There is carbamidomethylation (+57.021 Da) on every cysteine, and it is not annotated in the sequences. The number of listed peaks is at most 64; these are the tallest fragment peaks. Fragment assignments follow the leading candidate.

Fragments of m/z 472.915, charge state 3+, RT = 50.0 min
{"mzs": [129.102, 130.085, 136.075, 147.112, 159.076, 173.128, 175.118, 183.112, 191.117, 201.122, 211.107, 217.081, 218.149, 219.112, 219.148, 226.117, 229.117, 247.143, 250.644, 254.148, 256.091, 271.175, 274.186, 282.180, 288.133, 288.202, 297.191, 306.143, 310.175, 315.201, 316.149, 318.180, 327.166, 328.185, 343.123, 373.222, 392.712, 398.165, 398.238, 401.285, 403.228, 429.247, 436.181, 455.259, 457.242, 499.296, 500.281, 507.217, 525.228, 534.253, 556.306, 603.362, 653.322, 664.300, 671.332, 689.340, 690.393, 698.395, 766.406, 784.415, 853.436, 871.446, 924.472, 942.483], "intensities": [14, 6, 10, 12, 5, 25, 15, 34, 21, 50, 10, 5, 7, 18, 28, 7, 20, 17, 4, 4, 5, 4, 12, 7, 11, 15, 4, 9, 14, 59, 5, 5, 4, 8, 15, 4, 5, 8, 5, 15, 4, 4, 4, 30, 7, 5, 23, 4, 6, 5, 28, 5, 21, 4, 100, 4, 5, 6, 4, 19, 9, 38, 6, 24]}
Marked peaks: y1 +K 147.11 | y2 +A 218.15 | y3 +P 315.20 | y4 +T(-h2o) 398.24 | y5 +G 455.26 | y6 +T 556.31 | y7 +D 671.33 | y8 +I 784.42 | y8^2 392.71 | y9 +S 871.45 | y10 +A 942.48 | b2 +EV 229.12 | b3 +V 328.19 | y1-H2O 129.10 | y1-NH3 130.09 | y3-H2O 297.19 | y7-H2O 653.32 | y7-H2O^2 327.17 | y8-H2O 766.41 | y9-H2O 853.44 | y10-H2O 924.47 | b2-H2O 211.11 | b3-H2O 310.18 | b4-H2O 457.24 | a2 201.12 | int(AS) 159.08 | int(FA-CO) 191.12 | int(DT) 217.08 | int(FA) 219.11 | int(VF-CO) 219.15 | int(VF) 247.14 | int(FAS-H2O) 288.13 | int(FAS) 306.14 | int(SID) 316.15 | int(VFA) 318.18
Candidate peptides:
1. EVVFASIDTGT(-h2o)PAK: 85%
Modifications: dehydration on T11
Formula: C64H101N15O21
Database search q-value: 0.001
Observed mass: 1415.723 Da

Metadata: Enzyme: trypsin. Fragmentation by HCD; spectra measured on Orbitrap Fusion Lumos.